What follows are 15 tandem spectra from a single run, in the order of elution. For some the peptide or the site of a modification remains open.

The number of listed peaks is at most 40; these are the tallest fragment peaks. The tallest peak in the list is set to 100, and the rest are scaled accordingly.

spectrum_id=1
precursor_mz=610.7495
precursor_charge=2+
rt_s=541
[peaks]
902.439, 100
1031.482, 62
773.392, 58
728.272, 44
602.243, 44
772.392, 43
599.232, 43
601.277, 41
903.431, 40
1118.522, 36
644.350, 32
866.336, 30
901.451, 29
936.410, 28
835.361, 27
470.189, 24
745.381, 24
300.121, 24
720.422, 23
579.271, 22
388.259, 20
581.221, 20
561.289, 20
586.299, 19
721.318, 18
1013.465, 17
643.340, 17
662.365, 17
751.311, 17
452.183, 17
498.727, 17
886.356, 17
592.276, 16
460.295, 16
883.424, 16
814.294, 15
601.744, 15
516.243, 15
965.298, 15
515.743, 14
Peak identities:
300.121  b5++
452.183  b4-H2O
470.189  b4
581.221  b5-H2O
599.232  b5
601.744  prec-H2O++
728.272  b6
751.311  y5
866.336  y6
Leading candidate: [Glu->pyro-Glu]-EDKDEEWC[Carbamidomethyl]K (40%)

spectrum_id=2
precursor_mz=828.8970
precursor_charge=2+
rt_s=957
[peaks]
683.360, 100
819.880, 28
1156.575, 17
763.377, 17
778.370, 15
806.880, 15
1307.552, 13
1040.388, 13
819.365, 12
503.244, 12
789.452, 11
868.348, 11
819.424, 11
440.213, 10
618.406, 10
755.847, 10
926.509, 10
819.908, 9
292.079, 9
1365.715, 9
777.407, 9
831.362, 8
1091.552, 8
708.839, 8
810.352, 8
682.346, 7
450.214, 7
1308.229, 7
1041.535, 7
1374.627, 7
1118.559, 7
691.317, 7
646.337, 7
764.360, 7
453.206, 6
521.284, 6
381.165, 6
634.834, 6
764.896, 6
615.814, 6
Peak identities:
292.079  b2
440.213  internal PIND
634.834  y11++
683.360  y12++
755.847  b13++
763.377  y13++
789.452  y7
868.348  b7
926.509  y8
1040.388  b9
1041.535  y9
1365.715  y12
Leading candidate: MC[Carbamidomethyl]PINDHGDAK[Carbamidomethyl]ITK (70%)

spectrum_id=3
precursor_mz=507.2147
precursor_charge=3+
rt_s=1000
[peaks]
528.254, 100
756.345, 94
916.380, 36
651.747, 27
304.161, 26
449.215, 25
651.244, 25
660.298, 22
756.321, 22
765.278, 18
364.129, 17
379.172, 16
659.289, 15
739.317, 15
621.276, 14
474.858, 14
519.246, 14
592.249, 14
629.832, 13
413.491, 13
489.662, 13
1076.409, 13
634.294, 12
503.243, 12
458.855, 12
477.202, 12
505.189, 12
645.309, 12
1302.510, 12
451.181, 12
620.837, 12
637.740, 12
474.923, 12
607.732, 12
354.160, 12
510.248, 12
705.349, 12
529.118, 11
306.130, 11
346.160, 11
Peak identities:
304.161  y2
505.189  internal FS[Dehydrated]QC[Carbamidomethyl]
510.248  y4-H2O
528.254  y4
659.289  y5
739.317  y6-NH3
756.345  y6
916.380  y7
1076.409  y8
Leading candidate: VFS[Dehydrated]QC[Carbamidomethyl]C[Carbamidomethyl]PMSHER (85%)
PTMs: dehydration on S3, carbamidomethylation on C5 and carbamidomethylation on C6
Molecular formula: C62H94N20O19S3
Residues whose order the peaks leave open: V1-Q4, S9-H10, E11-R12

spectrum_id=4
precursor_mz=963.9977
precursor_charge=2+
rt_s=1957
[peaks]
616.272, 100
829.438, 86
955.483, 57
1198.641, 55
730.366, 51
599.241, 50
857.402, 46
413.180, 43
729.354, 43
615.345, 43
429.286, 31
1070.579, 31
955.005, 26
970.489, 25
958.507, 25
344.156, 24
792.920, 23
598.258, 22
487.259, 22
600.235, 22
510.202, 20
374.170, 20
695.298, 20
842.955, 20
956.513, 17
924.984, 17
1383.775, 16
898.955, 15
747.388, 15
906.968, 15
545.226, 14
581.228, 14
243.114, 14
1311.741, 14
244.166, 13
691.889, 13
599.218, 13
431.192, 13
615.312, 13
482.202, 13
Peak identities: none
Leading candidate: no reliable match

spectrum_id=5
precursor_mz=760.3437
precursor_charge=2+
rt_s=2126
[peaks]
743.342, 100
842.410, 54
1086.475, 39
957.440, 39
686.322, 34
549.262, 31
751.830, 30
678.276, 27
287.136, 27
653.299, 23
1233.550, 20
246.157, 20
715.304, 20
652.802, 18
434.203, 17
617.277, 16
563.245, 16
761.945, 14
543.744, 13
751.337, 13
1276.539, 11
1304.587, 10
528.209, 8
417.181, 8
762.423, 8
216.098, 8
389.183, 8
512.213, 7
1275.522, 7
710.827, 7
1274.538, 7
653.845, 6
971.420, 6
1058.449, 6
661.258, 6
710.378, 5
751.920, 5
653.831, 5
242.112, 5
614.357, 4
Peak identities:
216.098  b2
246.157  y2
287.136  b3
417.181  b4-NH3
434.203  b4
543.744  y10++
549.262  y5
563.245  b5
617.277  y11++
652.802  y12++
653.299  y12++ M+1
678.276  b6
686.322  y6
743.342  y7
751.337  prec-H2O++
751.830  prec-NH3++
842.410  y8
957.440  y9
971.420  b9
1058.449  b10
1086.475  y10
1233.550  y11
1274.538  b12
1304.587  y12
Leading candidate: TNAFEDVGHSTDAR (99%)
PTMs: none
Molecular formula: C62H94N20O25
Residues whose order the peaks leave open: T1-N2, T11-D12, A13-R14

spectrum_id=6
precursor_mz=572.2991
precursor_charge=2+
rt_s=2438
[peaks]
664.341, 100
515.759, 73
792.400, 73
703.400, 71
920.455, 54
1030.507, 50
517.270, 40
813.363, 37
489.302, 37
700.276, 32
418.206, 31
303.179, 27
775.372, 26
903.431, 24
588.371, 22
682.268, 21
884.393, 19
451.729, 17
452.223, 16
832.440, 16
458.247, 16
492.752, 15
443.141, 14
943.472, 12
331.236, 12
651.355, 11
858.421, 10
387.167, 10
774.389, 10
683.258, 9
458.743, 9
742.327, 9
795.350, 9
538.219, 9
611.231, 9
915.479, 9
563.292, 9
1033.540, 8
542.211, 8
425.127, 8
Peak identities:
331.236  y3
443.141  internal DT[Dehydrated]ED
458.247  y9++
489.302  y5
515.759  y10++
538.219  b5-H2O
563.292  prec-H2O++
588.371  y6
703.400  y7
742.327  b7
795.350  b8-H2O
813.363  b8
832.440  y8
915.479  y9
1030.507  y10
Leading candidate: LDT[Dehydrated]EDVSAIAK (80%); or LD[Dehydrated]TEDVSAIAK (10%)
Positional isomers that this scan does not fully resolve.

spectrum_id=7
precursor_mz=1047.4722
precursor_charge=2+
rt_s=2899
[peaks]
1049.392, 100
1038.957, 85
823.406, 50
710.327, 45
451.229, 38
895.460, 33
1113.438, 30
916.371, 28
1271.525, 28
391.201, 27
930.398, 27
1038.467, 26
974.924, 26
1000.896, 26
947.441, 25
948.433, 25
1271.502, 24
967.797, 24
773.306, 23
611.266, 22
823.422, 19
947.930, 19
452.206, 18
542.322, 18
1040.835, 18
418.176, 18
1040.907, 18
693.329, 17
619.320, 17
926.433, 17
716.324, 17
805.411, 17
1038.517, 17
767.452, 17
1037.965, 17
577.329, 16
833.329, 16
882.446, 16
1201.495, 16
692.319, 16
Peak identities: none
Leading candidate: unidentified

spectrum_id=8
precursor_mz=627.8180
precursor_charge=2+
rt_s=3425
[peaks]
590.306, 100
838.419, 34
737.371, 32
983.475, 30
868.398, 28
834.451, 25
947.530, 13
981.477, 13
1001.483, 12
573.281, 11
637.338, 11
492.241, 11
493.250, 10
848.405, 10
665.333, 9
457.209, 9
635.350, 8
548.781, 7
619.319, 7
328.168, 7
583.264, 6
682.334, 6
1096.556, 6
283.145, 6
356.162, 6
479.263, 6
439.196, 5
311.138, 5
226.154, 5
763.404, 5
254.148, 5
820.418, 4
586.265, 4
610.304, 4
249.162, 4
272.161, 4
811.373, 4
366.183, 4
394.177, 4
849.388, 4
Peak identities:
254.148  b3-H2O
272.161  b3
328.168  internal T[Dehydrated]FP
394.177  internal YT[Dehydrated]F
492.241  y8++
493.250  y4
548.781  y9++
573.281  y5-NH3
590.306  y5
637.338  a6
665.333  b6
737.371  y6
820.418  y7
983.475  y8
1096.556  y9
Leading candidate: GTLYT[Dehydrated]FPGNFR (55%)

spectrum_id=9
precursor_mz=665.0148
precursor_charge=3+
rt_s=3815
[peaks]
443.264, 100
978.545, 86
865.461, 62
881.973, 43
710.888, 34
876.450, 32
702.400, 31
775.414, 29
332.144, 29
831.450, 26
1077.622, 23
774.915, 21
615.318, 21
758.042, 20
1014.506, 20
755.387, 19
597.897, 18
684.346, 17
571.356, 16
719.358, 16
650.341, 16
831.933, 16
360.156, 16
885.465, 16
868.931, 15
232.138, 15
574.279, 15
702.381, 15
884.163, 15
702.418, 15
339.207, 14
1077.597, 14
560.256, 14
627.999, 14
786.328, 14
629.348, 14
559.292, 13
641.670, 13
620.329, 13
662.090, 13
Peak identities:
332.144  b3
443.264  y4
571.356  y5
574.279  b5
702.400  y6
774.915  y13++
775.414  y13++ M+1
786.328  b7-NH3
831.450  y14++
865.461  y7
881.973  y15++
978.545  y8
1077.622  y9
Leading candidate: TETLENDIVLYMKPAQK (99%)
PTMs: none
Molecular formula: C88H145N21O29S
Residues whose order the peaks leave open: T1-E2, N6-I8, P14-K17

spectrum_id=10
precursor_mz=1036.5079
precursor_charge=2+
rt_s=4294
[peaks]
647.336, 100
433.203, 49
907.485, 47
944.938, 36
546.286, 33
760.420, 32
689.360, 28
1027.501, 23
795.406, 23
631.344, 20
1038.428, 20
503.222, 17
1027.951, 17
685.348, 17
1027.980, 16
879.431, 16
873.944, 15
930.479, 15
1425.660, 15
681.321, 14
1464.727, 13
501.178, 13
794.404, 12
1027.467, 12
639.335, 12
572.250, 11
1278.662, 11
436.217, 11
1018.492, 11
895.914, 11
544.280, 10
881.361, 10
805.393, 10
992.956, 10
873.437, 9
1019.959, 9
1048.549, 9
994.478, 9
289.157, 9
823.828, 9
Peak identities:
433.203  y4
503.222  b6-H2O
546.286  y5
647.336  y6
760.420  y7
881.361  b10
907.485  y8
1027.501  prec-H2O++
1027.980  prec-NH3++
1425.660  b15
1464.727  y14
Leading candidate: TGSAFGSGTDANVFITLNGDK (40%)

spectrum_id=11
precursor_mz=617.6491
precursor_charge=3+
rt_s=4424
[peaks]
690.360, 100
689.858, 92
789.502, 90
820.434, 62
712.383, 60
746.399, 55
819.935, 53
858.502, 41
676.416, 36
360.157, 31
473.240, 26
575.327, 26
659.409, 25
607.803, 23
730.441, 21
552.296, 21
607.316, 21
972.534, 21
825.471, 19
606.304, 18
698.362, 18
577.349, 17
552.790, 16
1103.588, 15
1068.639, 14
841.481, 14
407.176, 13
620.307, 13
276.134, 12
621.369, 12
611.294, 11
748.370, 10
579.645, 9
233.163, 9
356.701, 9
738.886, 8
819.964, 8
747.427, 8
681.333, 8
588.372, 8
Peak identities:
276.134  internal FQ
356.701  y5++
360.157  b3
407.176  internal FQM
473.240  b4
552.296  y8++
575.327  y4
607.316  y9-H2O++
607.803  y9-NH3++
620.307  b5
689.858  y10++
690.360  y10++ M+1
712.383  y5
746.399  y11++
748.370  b6
819.935  y12++
820.434  y12++ M+1
825.471  y6
972.534  y7
1103.588  y8
Leading candidate: DPFLFQMFIHSQK[Carbamidomethyl]R (70%)

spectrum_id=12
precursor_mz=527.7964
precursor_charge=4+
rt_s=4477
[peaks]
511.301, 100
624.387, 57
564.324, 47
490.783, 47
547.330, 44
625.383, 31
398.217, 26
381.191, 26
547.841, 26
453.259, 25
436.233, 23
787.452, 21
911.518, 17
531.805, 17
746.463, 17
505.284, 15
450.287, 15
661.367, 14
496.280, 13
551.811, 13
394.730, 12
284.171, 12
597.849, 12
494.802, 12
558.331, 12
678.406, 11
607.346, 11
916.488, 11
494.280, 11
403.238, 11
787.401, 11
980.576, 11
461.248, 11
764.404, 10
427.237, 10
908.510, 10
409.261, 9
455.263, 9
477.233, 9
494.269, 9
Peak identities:
284.171  y2
381.191  y3-NH3
398.217  y3
436.233  b4
494.269  y8++
496.280  b9-NH3++
511.301  y4
558.331  internal PISFL
564.324  b5
624.387  y5
764.404  y13-NH3++
787.452  y6
916.488  y7
Leading candidate: [Glu->pyro-Glu]-ERPAKPISFLAEYLLNHK (70%)

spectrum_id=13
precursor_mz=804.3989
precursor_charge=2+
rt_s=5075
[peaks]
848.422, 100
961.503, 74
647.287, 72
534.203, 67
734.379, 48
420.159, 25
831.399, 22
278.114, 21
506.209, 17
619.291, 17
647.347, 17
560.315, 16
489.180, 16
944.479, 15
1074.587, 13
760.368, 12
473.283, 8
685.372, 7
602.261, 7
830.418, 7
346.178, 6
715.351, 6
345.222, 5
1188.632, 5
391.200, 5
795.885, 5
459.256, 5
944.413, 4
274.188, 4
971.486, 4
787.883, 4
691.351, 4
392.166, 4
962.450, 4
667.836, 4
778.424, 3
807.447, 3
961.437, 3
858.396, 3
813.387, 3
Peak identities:
274.188  y2
278.114  internal YN
345.222  y3
391.200  internal IYN
392.166  a3
420.159  b3
473.283  y4
506.209  a4
534.203  b4
560.315  y5
619.291  a5
647.287  b5
647.347  y6
667.836  y12-NH3++
734.379  y7
760.368  b6
795.885  prec-NH3++
830.418  y8-H2O
831.399  y8-NH3
848.422  y8
944.413  b8-NH3
944.479  y9-NH3
961.437  b8
961.503  y9
1074.587  y10
1188.632  y11
Leading candidate: C[Pyro-carbamidomethyl]IYNLLNSSSQAVR (70%)

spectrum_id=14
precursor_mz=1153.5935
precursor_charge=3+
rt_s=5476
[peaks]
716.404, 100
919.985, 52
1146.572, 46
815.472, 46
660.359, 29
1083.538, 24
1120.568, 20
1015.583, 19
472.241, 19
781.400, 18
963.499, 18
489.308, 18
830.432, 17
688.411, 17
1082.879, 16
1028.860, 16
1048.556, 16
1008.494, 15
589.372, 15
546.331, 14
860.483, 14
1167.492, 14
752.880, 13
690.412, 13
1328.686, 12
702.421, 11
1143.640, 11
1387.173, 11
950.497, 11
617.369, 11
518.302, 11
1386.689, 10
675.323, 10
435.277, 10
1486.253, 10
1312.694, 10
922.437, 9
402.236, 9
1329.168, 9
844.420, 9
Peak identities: none
Leading candidate: no reliable match

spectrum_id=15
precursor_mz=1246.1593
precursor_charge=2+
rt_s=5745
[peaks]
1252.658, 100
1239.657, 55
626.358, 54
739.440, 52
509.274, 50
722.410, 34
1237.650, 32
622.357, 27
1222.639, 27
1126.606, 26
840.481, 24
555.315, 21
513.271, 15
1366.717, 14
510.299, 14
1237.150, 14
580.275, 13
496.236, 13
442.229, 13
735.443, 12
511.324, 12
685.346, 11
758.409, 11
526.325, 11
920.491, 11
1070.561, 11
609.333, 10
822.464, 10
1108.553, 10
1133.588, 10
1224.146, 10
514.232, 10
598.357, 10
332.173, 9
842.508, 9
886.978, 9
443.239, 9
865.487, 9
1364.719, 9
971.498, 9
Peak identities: none
Leading candidate: no reliable match

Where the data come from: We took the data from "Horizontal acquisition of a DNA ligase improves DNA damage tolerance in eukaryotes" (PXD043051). Sample from Adineta vaga. Recorded for this sample: material: whole animal soluble protein extract. The digest was prepared with trypsin. MS instrument: timsTOF Pro.